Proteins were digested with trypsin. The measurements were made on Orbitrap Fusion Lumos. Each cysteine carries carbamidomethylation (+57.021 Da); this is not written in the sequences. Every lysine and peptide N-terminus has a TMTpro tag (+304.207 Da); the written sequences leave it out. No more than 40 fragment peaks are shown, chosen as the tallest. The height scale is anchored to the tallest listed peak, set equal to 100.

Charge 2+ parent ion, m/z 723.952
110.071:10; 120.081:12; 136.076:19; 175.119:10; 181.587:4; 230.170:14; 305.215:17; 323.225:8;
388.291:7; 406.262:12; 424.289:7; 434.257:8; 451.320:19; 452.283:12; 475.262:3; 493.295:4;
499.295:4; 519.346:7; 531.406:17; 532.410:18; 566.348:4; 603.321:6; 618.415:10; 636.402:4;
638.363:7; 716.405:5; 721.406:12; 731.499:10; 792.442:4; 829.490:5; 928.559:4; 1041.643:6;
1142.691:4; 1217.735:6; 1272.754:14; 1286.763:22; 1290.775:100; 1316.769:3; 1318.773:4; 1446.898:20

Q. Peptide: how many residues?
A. Length: 12 residues.

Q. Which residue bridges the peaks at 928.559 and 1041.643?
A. Taking the difference yields 113.084, in agreement with leucine or isoleucine (L/I), residue mass 113.084.

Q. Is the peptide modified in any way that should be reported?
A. No, nothing to report.

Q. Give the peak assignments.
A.
175.119  y1
475.262  y5
603.321  y7
716.405  y8
829.490  y9
928.559  y10
1041.643  y11
406.262  b1
519.346  b2
618.415  b3
731.499  b4
1446.898  parent
305.215  tag ion

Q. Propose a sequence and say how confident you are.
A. TLVLIGASGVGR, confident

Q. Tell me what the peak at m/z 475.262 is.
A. mz=475.262; ion=y5; description=the last 5 residues (SGVGR), charge 1+

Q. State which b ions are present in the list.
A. b1, b2, b3 and b4.

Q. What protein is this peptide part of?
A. 55 kDa erythrocyte membrane protein (Mpp1, P70290), residues 284 to 295.

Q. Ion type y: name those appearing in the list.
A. y1, y5, y7, y8, y9, y10 and y11.